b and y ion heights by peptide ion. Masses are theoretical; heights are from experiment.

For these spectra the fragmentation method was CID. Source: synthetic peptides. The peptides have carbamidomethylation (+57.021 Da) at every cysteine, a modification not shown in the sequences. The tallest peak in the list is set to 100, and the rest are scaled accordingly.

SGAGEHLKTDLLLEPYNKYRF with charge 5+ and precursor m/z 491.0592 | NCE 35
145.061 1 b(2)
166.086 1 y(1)
205.120 1 y(4)^3
216.098 1 b(3)
243.129 3 y(3)^2
243.134 3 y(5)^3
270.114 1 b(6)^2
273.119 1 b(4)
294.487 1 b(9)^3
297.489 1 y(6)^3
307.176 1 y(4)^2
322.187 1 y(2)
329.840 4 y(7)^3
332.830 4 b(10)^3
364.198 4 y(5)^2
370.524 3 b(11)^3
402.162 2 b(5)
441.227 1 b(9)^2
445.914 8 b(13)^3
448.243 6 y(10)^3
485.251 1 y(3)
494.256 5 y(7)^2
498.741 3 b(10)^2
521.279 3 b(15)^3
524.280 1 y(12)^3
539.221 1 b(6)
557.963 1 y(13)^3
558.777 23 y(8)^2
575.633 1 b(16)^3
600.661 4 y(14)^3
611.825 38 b(12)^2
613.346 6 y(4)
613.648 6 b(17)^3
615.319 100 y(9)^2
638.356 2 y(15)^3
652.305 3 b(7)
656.346 1 b(18)^3
668.367 11 b(13)^2
671.861 12 y(10)^2
710.700 1 b(19)^3
727.056 5 y(17)^3
727.389 5 y(5)
728.403 7 y(11)^2
732.888 2 b(14)^2
746.064 2 y(18)^3
769.743 1 y(19)^3
780.400 1 b(8)
781.415 1 b(15)^2
785.917 1 y(12)^2
836.441 1 y(13)^2
881.448 1 b(9)
890.452 1 y(6)
900.488 1 y(14)^2
919.968 1 b(17)^2
957.030 1 y(15)^2
984.015 1 b(18)^2
987.505 1 y(7)
996.474 1 b(10)
1025.560 1 y(16)^2
1109.559 1 b(11)
1116.547 1 y(8)
1118.592 1 y(18)^2
1182.621 1 y(20)^2
1222.643 1 b(12)

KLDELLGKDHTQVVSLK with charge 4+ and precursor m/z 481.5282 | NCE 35
130.602 1 y(2)^2
179.110 1 b(3)^2
223.652 1 y(4)^2
242.186 1 b(2)
243.632 1 b(4)^2
260.197 1 y(2)
299.852 1 b(8)^3
300.174 1 b(5)^2
304.515 1 y(8)^3
338.194 1 b(9)^3
342.857 1 y(9)^3
357.213 3 b(3)
383.880 2 b(10)^3
385.226 1 b(7)^2
442.258 4 y(12)^3
446.297 10 y(4)
456.269 2 y(8)^2
486.256 5 b(4)
506.787 1 b(9)^2
513.783 3 y(9)^2
526.295 1 b(14)^3
545.366 19 y(5)
555.305 10 b(15)^3
561.309 14 y(15)^3
575.317 9 b(10)^2
577.830 2 y(10)^2
599.340 100 b(5)
606.341 28 y(11)^2
625.841 2 b(11)^2
662.883 16 y(12)^2
673.424 7 y(6)
689.870 1 b(12)^2
712.424 2 b(6)
719.425 3 y(13)^2
739.404 1 b(13)^2
769.445 1 b(7)
774.472 5 y(7)
783.946 3 y(14)^2
788.938 1 b(14)^2
832.454 6 b(15)^2
897.540 1 b(8)
911.531 1 y(8)
1012.567 1 b(9)
1026.558 1 y(9)
1149.626 1 b(10)
1154.653 1 y(10)
1211.674 1 y(11)
1250.674 1 b(11)
1324.758 1 y(12)
1437.842 1 y(13)

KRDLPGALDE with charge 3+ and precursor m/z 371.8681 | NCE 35
143.105 1 b(2)^2
148.060 14 y(1)
257.161 2 b(4)^2
263.087 4 y(2)
285.203 1 b(2)
334.198 1 b(6)^2
369.716 1 b(7)^2
376.171 1 y(3)
400.230 1 b(3)
426.259 31 b(8)^2
447.209 1 y(4)
483.772 100 b(9)^2
493.251 2 y(9)^2
504.230 1 y(5)
513.314 1 b(4)
601.283 1 y(6)
610.367 1 b(5)
667.389 1 b(6)
714.367 1 y(7)
738.426 1 b(7)
851.510 1 b(8)

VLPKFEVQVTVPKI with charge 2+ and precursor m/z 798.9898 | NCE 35
260.197 1 y(2)
310.213 1 b(3)
357.250 23 y(3)
392.750 1 y(7)^2
438.307 1 b(4)
442.284 1 y(8)^2
456.318 6 y(4)
506.806 1 y(9)^2
557.366 3 y(5)
571.334 6 b(10)^2
580.340 5 y(10)^2
585.376 6 b(5)
656.434 5 y(6)
669.395 4 b(12)^2
692.914 100 y(12)^2
714.419 6 b(6)
733.443 4 b(13)^2
784.493 4 y(7)
813.487 2 b(7)
883.561 3 y(8)
941.545 1 b(8)
1012.604 6 y(9)
1040.614 3 b(9)
1141.662 3 b(10)
1159.672 8 y(10)
1240.730 20 b(11)
1287.767 1 y(11)
1337.783 1 b(12)
1384.820 3 y(12)
1465.878 1 b(13)

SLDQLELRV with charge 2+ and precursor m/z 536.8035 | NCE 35
201.123 9 b(2)
274.187 13 y(2)
315.203 1 y(5)^2
316.150 6 b(3)
379.232 2 y(6)^2
387.271 16 y(3)
436.745 10 y(7)^2
444.209 5 b(4)
478.264 100 b(8)^2
493.287 4 y(8)^2
516.314 22 y(4)
557.293 9 b(5)
629.398 11 y(5)
686.336 6 b(6)
757.457 8 y(6)
799.420 9 b(7)
872.484 22 y(7)
955.521 6 b(8)
985.568 1 y(8)

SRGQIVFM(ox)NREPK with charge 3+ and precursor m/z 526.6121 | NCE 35
147.113 1 y(1)
151.085 1 b(3)^2
187.108 1 y(3)^2
215.114 1 b(4)^2
244.140 31 b(2)
244.166 31 y(2)
265.158 1 y(4)^2
271.656 1 b(5)^2
301.162 1 b(3)
321.190 1 b(6)^2
322.180 1 y(5)^2
373.208 1 y(3)
394.724 1 b(7)^2
395.697 1 y(6)^2
429.220 6 b(4)
468.242 1 b(8)^2
518.766 1 y(8)^2
529.309 1 y(4)
542.305 15 b(5)
575.308 1 y(9)^2
603.314 8 b(10)^2
639.337 1 y(10)^2
641.373 13 b(6)
643.352 5 y(5)
667.835 100 b(11)^2
667.848 100 y(11)^2
716.362 4 b(12)^2
788.441 3 b(7)
790.388 4 y(6)
935.477 1 b(8)
937.456 5 y(7)
1036.524 1 y(8)
1049.520 1 b(9)
1149.609 1 y(9)

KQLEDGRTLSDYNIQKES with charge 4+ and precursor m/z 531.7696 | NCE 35
182.097 1 y(3)^2
235.092 1 y(2)
246.127 2 y(4)^2
250.147 1 b(4)^2
257.161 1 b(2)
276.484 1 b(7)^3
302.669 5 y(5)^2
307.661 1 b(5)^2
310.166 1 b(8)^3
336.172 1 b(6)^2
347.861 1 b(9)^3
359.690 8 y(6)^2
363.187 9 y(3)
370.245 1 b(3)
414.222 1 b(7)^2
415.214 1 b(11)^3
441.222 4 y(7)^2
464.746 2 b(8)^2
485.248 1 y(12)^3
491.246 55 y(4)
498.735 20 y(8)^2
504.255 5 y(13)^3
507.583 24 b(13)^3
521.288 7 b(9)^2
542.251 1 y(9)^2
542.597 1 y(14)^3
545.278 1 b(14)^3
564.804 5 b(10)^2
587.964 5 b(15)^3
604.330 16 y(5)
614.314 10 b(5)
622.318 37 b(11)^2
623.306 31 y(16)^3
630.662 5 b(16)^3
649.317 1 y(11)^2
665.992 1 y(17)^3
671.336 1 b(6)
673.676 100 b(17)^3
703.849 24 b(12)^2
718.373 7 y(6)
760.871 67 b(13)^2
813.392 1 y(14)^2
817.413 10 b(14)^2
827.437 1 b(7)
877.913 1 y(15)^2
881.436 4 y(7)
881.442 4 b(15)^2
928.485 1 b(8)
934.455 1 y(16)^2
945.489 1 b(16)^2
996.463 1 y(8)
1196.579 1 y(10)

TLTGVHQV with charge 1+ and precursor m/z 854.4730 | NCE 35
246.145 1 y(2)
316.187 1 b(3)
373.208 1 b(4)
383.204 46 y(3)
472.277 4 b(5)
482.272 2 y(4)
539.294 13 y(5)
609.336 55 b(6)
640.341 35 y(6)
737.394 100 b(7)
753.425 2 y(7)

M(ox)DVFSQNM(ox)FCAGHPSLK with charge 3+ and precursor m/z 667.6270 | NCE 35
260.197 1 y(2)
263.070 9 b(2)
291.174 1 y(5)^2
319.685 1 y(6)^2
347.229 1 y(3)
355.203 1 y(7)^2
362.138 21 b(3)
435.219 1 y(8)^2
444.282 7 y(4)
508.753 2 y(9)^2
509.206 5 b(4)
581.341 1 y(5)
582.270 2 y(10)^2
596.238 2 b(5)
638.362 3 y(6)
639.292 11 y(11)^2
703.321 5 y(12)^2
709.399 2 y(7)
724.297 1 b(6)
746.837 24 y(13)^2
779.300 4 b(13)^2
820.371 100 y(14)^2
827.826 1 b(14)^2
838.340 2 b(7)
869.906 34 y(15)^2
871.342 1 b(15)^2
927.419 8 y(16)^2
927.884 8 b(16)^2
985.375 1 b(8)
1016.498 2 y(9)
1132.444 1 b(9)
1163.534 1 y(10)
1277.577 1 y(11)
1292.474 1 b(10)
1363.512 1 b(11)

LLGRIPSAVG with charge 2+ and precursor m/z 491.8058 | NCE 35
175.108 3 y(2)
227.175 5 b(2)
246.145 1 y(3)
277.195 1 b(5)^2
284.197 1 b(3)
333.177 1 y(4)
350.211 1 y(7)^2
369.237 1 b(7)^2
378.722 1 y(8)^2
404.756 9 b(8)^2
430.230 8 y(5)
435.264 2 y(9)^2
440.298 27 b(4)
454.290 100 b(9)^2
543.314 1 y(6)
553.382 9 b(5)
650.435 1 b(6)
699.415 1 y(7)
737.467 2 b(7)
756.436 19 y(8)
808.504 15 b(8)
869.520 1 y(9)
907.572 1 b(9)

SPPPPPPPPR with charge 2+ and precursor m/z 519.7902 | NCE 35
175.119 1 y(1)
185.092 2 b(2)
272.172 1 y(2)
282.145 2 b(3)
282.169 2 y(5)^2
330.695 9 y(6)^2
369.224 1 y(3)
379.198 3 b(4)
379.221 3 y(7)^2
427.748 100 y(8)^2
466.277 1 y(4)
476.250 3 b(5)
476.274 3 y(9)^2
563.330 1 y(5)
573.303 1 b(6)
660.383 3 y(6)
670.356 1 b(7)
757.436 6 y(7)
767.409 1 b(8)
854.488 9 y(8)

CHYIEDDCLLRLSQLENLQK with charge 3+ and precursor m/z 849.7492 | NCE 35
275.171 3 y(2)
287.626 1 b(4)^2
298.097 37 b(2)
316.174 2 y(5)^2
352.147 2 b(5)^2
388.255 6 y(3)
409.661 2 b(6)^2
436.745 1 y(7)^2
461.160 45 b(3)
467.174 3 b(7)^2
480.261 1 y(8)^2
502.298 18 y(4)
536.803 2 y(9)^2
547.189 5 b(8)^2
574.244 12 b(4)
614.854 10 y(10)^2
631.341 8 y(5)
660.273 4 b(10)^2
671.396 10 y(11)^2
703.287 10 b(5)
727.938 12 y(12)^2
738.324 13 b(11)^2
744.425 18 y(6)
807.953 37 y(13)^2
818.314 44 b(6)
838.382 100 b(13)^2
865.467 38 y(14)^2
872.484 3 y(7)
902.411 14 b(14)^2
922.980 35 y(15)^2
933.341 9 b(7)
958.953 6 b(15)^2
959.516 20 y(8)
1072.600 18 y(9)
1093.371 2 b(8)
1137.038 3 b(18)^2
1201.067 5 b(19)^2
1206.455 4 b(9)
1228.701 4 y(10)
1319.539 1 b(10)
1341.785 2 y(11)
1454.869 1 y(12)
1475.641 2 b(11)
1588.725 1 b(12)
1675.757 1 b(13)

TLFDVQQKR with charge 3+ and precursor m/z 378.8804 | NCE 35
152.111 1 y(2)^2
175.119 1 y(1)
215.139 40 b(2)
216.140 4 y(3)^2
280.169 1 y(4)^2
303.214 1 y(2)
329.703 20 y(5)^2
362.207 2 b(3)
387.217 9 y(6)^2
431.272 1 y(3)
460.751 100 y(7)^2
477.234 3 b(4)
517.293 14 y(8)^2
559.331 1 y(4)
576.303 1 b(5)
658.399 1 y(5)
704.361 1 b(6)
773.426 1 y(6)
832.420 1 b(7)
920.495 1 y(7)

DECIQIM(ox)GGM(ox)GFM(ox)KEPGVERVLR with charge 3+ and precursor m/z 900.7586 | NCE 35
272.190 3 y(4)^2
288.203 2 y(2)
336.711 2 y(5)^2
386.245 1 y(6)^2
387.271 7 y(3)
405.107 36 b(3)
414.756 2 y(7)^2
463.283 74 y(8)^2
518.192 16 b(4)
527.804 19 y(9)^2
543.373 8 y(4)
591.851 5 y(10)^2
646.250 11 b(5)
665.369 9 y(11)^2
672.415 3 y(5)
738.903 4 y(12)^2
759.334 17 b(6)
767.414 14 y(13)^2
771.484 9 y(6)
823.838 10 b(14)^2
828.505 8 y(7)
840.932 39 y(14)^2
869.442 48 y(15)^2
888.359 13 b(15)^2
906.370 3 b(7)
925.558 16 y(8)
936.885 1 b(16)^2
965.396 3 b(17)^2
971.471 79 y(17)^2
1014.930 1 b(18)^2
1020.412 16 b(9)
1028.013 100 y(18)^2
1054.600 8 y(9)
1079.452 3 b(19)^2
1092.042 84 y(19)^2
1148.584 28 y(20)^2
1167.448 3 b(10)
1182.695 1 y(10)
1207.036 4 b(21)^2
1224.469 2 b(11)
1228.599 16 y(21)^2
1263.578 12 b(22)^2
1293.121 1 y(22)^2
1329.731 1 y(11)
1371.538 2 b(12)
1476.799 1 y(12)
1518.573 2 b(13)
1533.821 1 y(13)
1646.668 1 b(14)
1680.856 1 y(14)
1775.711 9 b(15)